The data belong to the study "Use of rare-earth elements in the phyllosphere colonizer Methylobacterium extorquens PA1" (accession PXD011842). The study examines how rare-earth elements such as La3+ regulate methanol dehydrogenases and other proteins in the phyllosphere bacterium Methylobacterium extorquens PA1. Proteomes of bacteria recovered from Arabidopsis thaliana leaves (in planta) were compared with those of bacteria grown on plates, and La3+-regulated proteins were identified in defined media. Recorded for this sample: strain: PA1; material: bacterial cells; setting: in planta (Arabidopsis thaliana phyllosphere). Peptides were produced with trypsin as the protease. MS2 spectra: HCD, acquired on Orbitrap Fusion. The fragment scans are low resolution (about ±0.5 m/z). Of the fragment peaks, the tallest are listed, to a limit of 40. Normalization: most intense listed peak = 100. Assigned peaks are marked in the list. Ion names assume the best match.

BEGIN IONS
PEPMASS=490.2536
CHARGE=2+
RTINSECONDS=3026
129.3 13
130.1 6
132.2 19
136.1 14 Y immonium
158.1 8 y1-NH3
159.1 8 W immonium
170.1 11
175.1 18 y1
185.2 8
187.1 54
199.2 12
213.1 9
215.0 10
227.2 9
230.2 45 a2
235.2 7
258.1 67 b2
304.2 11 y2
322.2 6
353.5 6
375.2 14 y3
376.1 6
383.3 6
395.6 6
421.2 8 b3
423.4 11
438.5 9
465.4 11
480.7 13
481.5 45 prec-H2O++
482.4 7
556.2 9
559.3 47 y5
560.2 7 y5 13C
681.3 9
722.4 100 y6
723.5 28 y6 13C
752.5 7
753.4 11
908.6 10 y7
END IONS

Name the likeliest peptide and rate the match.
{"AWYAIAER": "confident, 99%"}

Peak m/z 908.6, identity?
m/z 908.6: y7, the last 7 residues (WYAIAER), charge 1+.

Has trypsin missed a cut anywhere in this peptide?
None were missed.